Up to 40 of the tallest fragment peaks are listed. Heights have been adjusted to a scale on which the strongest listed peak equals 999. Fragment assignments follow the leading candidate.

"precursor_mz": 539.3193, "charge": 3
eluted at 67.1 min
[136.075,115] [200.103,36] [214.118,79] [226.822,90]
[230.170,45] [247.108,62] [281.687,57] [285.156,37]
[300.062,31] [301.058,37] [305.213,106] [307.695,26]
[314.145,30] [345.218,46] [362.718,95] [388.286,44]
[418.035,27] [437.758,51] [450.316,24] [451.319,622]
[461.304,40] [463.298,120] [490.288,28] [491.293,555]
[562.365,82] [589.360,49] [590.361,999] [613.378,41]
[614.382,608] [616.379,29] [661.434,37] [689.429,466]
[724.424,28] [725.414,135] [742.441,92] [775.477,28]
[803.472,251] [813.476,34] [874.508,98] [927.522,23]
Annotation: 451.319 -> y1 +K[TMTpro]; 614.382 -> y2 +Y; 307.695 -> y2++; 742.441 -> y3 +Q; 813.476 -> y4 +A; 927.522 -> y5 +N; 491.293 -> b1 +[TMTpro]-W; 590.361 -> b2 +V; 689.429 -> b3 +V; 803.472 -> b4 +N; 874.508 -> b5 +A; 725.414 -> y3-NH3; 463.298 -> a1; 562.365 -> a2; 661.434 -> a3; 775.477 -> a4; 200.103 -> int. AQ; 214.118 -> int. VN; 285.156 -> int. VNA; 314.145 -> int. NAQ; 136.075 -> immonium Y; 305.213 -> whole tag
Peptide: [TMTpro]-WVVNAQYK[TMTpro]
How sure: 99%
Modified residues: a TMTpro tag on the N-terminus and a TMTpro tag on K8
Elemental formula: C64[13C]14H120N14[15N]4O18
Theoretical neutral mass: 1614.9379 Da
Share of listed intensity explained: 85%
Bonds covered: 7 of 7
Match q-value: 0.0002
Taxon: Bdellovibrio bacteriovorus
Precursor neutral mass: 1614.936 Da
Order not shown by the fragments: none

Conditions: The biological source of the sample is Bdellovibrio bacteriovorus HD100. The sample: strain: HD100 and K-12 MG1655; material: cell pellet; genotype: wild type; medium: Ca/HEPES buffer. Proteolysis was carried out with trypsin. MS instrument: Orbitrap Fusion Lumos.